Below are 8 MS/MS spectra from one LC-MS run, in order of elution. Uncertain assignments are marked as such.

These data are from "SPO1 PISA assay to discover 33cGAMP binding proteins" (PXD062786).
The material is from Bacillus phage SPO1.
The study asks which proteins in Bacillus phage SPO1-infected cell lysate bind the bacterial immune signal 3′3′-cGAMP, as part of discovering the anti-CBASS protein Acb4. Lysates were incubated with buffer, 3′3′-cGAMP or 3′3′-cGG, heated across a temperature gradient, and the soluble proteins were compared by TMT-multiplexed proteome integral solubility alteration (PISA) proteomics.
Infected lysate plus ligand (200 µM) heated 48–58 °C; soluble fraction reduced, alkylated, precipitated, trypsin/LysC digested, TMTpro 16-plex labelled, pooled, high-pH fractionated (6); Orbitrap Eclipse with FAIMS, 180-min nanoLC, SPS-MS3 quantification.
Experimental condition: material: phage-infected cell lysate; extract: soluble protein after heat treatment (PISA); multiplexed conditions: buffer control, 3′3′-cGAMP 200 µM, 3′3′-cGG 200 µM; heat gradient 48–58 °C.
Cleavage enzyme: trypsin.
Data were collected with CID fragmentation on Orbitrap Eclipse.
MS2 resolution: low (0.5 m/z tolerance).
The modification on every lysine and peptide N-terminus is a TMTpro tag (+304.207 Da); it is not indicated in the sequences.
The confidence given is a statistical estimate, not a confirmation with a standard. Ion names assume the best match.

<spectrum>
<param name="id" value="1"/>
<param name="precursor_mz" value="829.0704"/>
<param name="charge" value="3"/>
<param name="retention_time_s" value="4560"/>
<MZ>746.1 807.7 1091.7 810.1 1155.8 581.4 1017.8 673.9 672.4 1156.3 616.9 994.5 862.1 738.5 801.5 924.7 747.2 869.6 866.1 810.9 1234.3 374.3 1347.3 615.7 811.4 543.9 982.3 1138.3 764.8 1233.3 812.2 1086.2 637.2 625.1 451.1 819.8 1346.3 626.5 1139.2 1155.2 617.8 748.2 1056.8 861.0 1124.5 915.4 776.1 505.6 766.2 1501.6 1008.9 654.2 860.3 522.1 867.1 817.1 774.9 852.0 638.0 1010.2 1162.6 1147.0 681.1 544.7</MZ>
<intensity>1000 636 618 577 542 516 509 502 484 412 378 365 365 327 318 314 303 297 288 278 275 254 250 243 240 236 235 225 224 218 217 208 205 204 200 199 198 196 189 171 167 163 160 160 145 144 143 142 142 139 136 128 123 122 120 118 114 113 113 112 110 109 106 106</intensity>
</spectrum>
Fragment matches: b10^2 = 746.1, y13^2 = 807.7, b11^2 = 810.1, b17^2 = 1155.8, b7^2 = 581.4, b15^2 = 1017.8, b9-H2O^2 = 672.4, y8 = 994.5, b13^2 = 924.7, b14^2 = 982.3, y5 = 637.2, b8^2 = 625.1, y3 = 451.1, a3 = 626.5, b12^2 = 860.3, y4 = 522.1, y5+i = 638.0
Call: HLVTDQYSLEQTQDAM(+15.99)ER picked at isotope +1 (99%)
Theoretical neutral mass: 2483.1923 Da | Explained intensity: 38% | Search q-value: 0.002

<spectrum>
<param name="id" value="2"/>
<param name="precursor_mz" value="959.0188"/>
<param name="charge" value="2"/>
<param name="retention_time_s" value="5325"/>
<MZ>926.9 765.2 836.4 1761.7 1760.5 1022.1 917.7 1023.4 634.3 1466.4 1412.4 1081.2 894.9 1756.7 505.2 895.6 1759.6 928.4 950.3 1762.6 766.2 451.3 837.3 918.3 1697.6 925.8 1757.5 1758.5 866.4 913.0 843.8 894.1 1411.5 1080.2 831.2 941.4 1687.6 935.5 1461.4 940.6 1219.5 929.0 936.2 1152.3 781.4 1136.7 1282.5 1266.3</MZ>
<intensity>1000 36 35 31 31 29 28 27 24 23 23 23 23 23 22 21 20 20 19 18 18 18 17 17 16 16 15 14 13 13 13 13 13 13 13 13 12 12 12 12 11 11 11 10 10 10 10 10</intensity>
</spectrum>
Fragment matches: y5 = 765.2, y6 = 836.4, b2 = 505.2, y5+i = 766.2, y6+i = 837.3
Call: SIEM(+15.99)IGEAGGAEK picked at isotope +1 (65%)

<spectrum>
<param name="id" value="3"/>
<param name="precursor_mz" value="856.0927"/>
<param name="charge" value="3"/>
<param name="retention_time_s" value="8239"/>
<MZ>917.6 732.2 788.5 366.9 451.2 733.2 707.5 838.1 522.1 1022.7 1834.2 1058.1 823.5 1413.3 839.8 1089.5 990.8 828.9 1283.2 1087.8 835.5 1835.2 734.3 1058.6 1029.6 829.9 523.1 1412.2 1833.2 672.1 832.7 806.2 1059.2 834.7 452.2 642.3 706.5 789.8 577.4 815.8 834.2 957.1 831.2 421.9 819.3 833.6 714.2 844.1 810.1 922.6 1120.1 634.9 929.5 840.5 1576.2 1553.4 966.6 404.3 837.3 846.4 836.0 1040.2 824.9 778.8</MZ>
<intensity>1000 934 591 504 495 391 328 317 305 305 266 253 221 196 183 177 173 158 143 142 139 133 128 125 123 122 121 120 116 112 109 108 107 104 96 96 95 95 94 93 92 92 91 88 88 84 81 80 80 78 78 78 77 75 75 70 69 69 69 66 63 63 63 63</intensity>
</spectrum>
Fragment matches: b11^2 = 917.6, y4 = 732.2, b9^2 = 788.5, y4^2 = 366.9, y1 = 451.2, y4+i = 733.2, y2 = 522.1, b13^2 = 1022.7, b14^2 = 1058.1, y2+i = 523.1, y1+i = 452.2, b7^2 or y8^2 = 642.3, y7^2 = 577.4, b12-H2O^2 or b5 = 957.1, b4 = 810.1, a5 = 929.5
Call: NVYEM(+15.99)YYEYEEPIAK picked at isotope +1 (95%)
Theoretical neutral mass: 2564.2642 Da | Explained intensity: 49% | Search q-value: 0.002

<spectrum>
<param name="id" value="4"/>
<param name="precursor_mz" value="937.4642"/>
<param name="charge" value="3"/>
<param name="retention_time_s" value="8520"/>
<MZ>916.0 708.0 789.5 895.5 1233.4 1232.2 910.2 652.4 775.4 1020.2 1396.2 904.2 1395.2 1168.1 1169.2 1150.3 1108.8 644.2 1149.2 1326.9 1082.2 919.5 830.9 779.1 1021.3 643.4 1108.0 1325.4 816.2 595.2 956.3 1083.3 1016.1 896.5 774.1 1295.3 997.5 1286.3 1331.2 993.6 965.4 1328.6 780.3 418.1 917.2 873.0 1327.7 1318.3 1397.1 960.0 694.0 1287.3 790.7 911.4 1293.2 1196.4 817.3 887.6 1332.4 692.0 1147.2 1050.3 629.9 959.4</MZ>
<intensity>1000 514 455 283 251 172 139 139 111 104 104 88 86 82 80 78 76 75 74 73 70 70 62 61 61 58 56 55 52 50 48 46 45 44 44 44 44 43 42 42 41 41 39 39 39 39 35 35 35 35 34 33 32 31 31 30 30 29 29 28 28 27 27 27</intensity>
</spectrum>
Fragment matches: y18^3 or b10^2 = 708.0, b11^2 = 789.5, b13^2 or y15^2 = 895.5, y11 = 1232.2, y9 = 1020.2, y12 = 1395.2, b8 = 1149.2, y7 = 779.1, y9+i = 1021.3, b5 = 816.2, b9 = 1286.3, y7+i = 780.3, b1 = 418.1, b9+i = 1287.3, y21^2 = 1196.4, b5+i = 817.3, y6 = 692.0
Call: LVGLEGFEHQYPDQLSGGM(+15.99)QQR picked at isotope +1 (98%)
Theoretical neutral mass: 2808.3826 Da | Explained intensity: 36% | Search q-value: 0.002

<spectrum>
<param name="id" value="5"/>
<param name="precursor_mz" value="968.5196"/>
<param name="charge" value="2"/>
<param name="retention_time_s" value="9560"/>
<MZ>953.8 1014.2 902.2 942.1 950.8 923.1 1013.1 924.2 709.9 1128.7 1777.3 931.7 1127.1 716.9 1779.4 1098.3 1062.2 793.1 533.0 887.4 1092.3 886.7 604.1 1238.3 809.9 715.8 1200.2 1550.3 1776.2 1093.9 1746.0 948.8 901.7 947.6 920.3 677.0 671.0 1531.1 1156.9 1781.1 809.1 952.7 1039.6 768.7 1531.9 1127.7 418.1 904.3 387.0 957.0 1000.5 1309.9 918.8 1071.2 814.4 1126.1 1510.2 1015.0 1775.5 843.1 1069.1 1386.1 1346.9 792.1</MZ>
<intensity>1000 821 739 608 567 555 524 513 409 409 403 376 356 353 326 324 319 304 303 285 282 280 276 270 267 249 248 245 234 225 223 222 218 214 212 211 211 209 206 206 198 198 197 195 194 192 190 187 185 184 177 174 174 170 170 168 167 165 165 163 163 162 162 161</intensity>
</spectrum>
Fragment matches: -
Call: unidentified

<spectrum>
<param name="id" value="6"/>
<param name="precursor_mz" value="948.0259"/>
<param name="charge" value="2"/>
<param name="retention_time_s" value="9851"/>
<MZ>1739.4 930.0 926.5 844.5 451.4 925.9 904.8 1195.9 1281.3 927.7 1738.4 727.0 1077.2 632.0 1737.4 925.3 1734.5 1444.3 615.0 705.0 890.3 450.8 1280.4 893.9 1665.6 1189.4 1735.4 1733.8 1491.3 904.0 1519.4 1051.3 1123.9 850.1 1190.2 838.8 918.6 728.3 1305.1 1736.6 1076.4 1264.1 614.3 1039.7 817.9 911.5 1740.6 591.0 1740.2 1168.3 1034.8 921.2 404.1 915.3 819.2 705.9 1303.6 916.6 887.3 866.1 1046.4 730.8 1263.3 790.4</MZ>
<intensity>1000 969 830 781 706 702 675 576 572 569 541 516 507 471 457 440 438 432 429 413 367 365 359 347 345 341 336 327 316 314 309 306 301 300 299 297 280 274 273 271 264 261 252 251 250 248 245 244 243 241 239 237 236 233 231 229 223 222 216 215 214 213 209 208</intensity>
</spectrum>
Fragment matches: y3 = 727.0, b4 = 705.0, y1 = 450.8, b9 = 1280.4, y7 = 1189.4, y6 = 1076.4, y2 = 614.3, b4+i = 705.9, b6-H2O = 887.3
Call: AVDDLSFDIYK picked at isotope +1 (60%)

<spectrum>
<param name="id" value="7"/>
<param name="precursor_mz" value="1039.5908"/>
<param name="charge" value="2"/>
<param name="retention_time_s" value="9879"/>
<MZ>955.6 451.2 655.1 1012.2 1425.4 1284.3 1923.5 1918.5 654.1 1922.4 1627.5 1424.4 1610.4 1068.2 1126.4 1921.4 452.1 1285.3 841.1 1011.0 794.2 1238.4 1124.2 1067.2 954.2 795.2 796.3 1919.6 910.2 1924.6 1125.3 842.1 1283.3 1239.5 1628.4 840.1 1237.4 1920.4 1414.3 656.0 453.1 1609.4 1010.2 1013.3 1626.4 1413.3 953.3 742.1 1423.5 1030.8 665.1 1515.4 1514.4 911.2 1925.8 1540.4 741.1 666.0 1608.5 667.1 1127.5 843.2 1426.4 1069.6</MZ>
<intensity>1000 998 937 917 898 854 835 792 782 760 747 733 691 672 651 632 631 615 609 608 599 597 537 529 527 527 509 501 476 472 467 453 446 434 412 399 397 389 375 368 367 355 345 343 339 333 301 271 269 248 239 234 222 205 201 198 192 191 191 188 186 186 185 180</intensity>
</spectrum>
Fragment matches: y1 = 451.2, b3 = 654.1, y4 = 794.2, y6 = 1010.2, b6 = 953.3, y3 = 665.1, b4 = 741.1
Call: FSDSVLLTDETIK picked at isotope +2 (75%)

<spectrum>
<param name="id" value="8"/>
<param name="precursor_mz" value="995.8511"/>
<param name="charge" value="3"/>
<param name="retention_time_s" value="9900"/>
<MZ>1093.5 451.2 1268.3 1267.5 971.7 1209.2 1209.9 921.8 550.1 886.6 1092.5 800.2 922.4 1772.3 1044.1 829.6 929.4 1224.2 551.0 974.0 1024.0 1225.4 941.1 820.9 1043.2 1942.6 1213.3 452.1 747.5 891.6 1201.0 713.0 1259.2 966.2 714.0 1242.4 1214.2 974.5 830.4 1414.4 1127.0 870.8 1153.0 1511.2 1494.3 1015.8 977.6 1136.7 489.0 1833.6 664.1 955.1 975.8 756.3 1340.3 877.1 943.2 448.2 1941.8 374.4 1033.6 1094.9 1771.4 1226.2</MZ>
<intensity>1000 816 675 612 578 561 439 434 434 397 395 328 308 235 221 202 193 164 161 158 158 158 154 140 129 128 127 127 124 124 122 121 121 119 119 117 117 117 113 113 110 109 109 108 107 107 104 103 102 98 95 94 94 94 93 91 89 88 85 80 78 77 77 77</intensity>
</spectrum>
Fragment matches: y1 = 451.2, b20^2 = 1267.5, b15^2 = 971.7, b19-H2O^2 = 1209.2, b14^2 = 921.8, y2 = 550.1, b13^2 = 886.6, y4 = 800.2, b12^2 = 829.6, y5 = 929.4, b8 = 1224.2, y2+i = 551.0, b8+i = 1225.4, b12-H2O^2 = 820.9, y6 = 1043.2, y8 = 1213.3, y1+i = 452.1, y3 = 713.0, y8+i = 1214.2, b18^2 = 1136.7, b11^2 = 756.3, b5^2 = 448.2, b15 = 1941.8, b13 = 1771.4
Call: EQYGLESIDTAM(+15.99)IAVNESYVK picked at isotope +1 (90%)
Theoretical neutral mass: 2983.5346 Da | Explained intensity: 48% | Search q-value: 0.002